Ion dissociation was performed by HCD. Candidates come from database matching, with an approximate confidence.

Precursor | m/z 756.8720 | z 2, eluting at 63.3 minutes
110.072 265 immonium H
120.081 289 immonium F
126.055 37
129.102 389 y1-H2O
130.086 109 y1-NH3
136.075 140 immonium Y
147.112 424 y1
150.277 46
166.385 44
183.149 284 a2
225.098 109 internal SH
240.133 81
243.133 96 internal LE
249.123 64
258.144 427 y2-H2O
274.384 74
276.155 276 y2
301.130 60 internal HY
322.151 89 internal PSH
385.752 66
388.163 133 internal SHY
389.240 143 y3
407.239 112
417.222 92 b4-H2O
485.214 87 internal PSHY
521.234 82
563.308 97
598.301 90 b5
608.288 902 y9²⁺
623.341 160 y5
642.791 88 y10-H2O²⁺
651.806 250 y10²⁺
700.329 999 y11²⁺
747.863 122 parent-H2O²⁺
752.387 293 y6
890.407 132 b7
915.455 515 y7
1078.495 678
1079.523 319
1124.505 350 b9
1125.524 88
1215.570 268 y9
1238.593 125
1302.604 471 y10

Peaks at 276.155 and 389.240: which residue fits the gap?
For a gap of 113.085, the match is leucine or isoleucine (L/I), with residue mass 113.084.

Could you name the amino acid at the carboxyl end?
Lysine, written K.

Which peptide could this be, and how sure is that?
LPSHYYESFLEK (prob. 0.99)

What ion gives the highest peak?
m/z 700.329 corresponds to y11²⁺, i.e. the last 11 residues (PSHYYESFLEK), charge 2+.